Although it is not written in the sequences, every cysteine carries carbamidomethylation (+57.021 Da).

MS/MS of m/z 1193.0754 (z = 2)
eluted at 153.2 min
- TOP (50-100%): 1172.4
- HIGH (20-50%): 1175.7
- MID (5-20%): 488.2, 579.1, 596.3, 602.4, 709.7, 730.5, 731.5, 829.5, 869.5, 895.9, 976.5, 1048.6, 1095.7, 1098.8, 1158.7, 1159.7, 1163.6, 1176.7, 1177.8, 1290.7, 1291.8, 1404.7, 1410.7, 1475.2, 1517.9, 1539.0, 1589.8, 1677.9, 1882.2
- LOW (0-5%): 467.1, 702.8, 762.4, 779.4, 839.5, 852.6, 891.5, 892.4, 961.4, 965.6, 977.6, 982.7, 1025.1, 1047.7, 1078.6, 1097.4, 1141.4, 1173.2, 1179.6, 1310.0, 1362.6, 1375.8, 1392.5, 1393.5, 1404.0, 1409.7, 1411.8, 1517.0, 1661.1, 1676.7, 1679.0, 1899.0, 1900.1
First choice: [+43.0058]-FFEEICLLDQAFVKNPDEK, probability 85%
Mods: carbamylation on the N-terminus
Chemical formula: C108H161N25O34S
Calculated mass: 2384.1358 Da
Protein: Elongation factor Ts (tsf, P80700)
Observed mass: 2384.136 Da
Peak assignments:
1175.7,y10
1176.7,y10 iso1
602.4,y5
488.2,y4
1158.7,y10-NH3
1159.7,y10-NH3 iso1
1290.7,y11
730.5,y6
976.5,y8
596.3,b4
829.5,y7
1095.7,b8
869.5,b6
1409.7,b11
977.6,y8 iso1
1078.6,b8-NH3
982.7,b7
1517.0,y13
1047.7,y9

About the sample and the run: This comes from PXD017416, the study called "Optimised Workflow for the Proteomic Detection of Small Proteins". Source organism: Bacillus subtilis subsp. subtilis str. 168. Conditions of this sample: strain: 168 trp+; material: cells; extract: Lys-C digest; method: LTQ Orbitrap Elite, CID. Ion dissociation was performed by CID. Low-resolution MS/MS; allow 0.5 m/z on fragment masses.